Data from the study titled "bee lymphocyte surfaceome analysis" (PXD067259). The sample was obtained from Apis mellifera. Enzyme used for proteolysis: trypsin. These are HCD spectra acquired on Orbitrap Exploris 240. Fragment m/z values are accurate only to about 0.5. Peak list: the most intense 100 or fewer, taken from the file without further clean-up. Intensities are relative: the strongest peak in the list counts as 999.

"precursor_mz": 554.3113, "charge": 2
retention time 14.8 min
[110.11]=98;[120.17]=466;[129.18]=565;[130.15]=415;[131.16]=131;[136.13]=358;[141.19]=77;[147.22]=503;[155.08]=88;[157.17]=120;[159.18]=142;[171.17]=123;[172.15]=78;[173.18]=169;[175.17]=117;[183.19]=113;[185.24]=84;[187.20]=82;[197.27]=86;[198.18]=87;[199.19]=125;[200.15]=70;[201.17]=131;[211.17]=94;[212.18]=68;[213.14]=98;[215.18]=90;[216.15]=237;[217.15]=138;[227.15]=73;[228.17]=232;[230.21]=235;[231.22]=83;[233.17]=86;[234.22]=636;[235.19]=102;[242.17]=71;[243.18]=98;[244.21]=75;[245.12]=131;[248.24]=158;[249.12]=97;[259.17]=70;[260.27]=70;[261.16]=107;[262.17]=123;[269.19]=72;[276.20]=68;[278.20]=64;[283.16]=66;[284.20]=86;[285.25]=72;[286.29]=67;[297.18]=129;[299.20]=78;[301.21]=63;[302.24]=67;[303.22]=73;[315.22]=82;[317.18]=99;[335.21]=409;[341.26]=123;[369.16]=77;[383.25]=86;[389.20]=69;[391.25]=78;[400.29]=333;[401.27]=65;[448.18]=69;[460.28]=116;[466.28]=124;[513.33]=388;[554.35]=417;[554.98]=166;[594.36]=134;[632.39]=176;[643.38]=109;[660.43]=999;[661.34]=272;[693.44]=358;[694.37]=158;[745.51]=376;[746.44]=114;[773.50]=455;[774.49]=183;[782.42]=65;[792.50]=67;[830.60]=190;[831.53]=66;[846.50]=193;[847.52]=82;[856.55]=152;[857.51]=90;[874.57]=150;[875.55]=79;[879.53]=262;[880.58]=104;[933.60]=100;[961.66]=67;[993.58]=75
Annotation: immonium F (120.17), a(1) (129.18), y(1) (147.22), y(2) (234.22), b(2) (285.25), y(3) (335.21), b(3)-NH3 (383.25), b(3) (400.29), b(3)+i (401.27), b(4) (513.33), b(5)-NH3 (643.38), b(5) (660.43), b(5)+i (661.34), b(6) (773.50), b(6)+i (774.49), b(7)-H2O (856.55), b(7) (874.57), b(7)+i (875.55), y(8)-H2O or a(8) (933.60), b(8) (961.66)
Likeliest peptide: RQDLFITSK
Probability correct: 99%
Alternative assignments: none close
Calculated mass: 1106.6084 Da
Matched intensity: 38%
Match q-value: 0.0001
From protein: Aldose reductase (551968, A0A7M7RB96)
Position in protein: 74-82
Taxon: Apis mellifera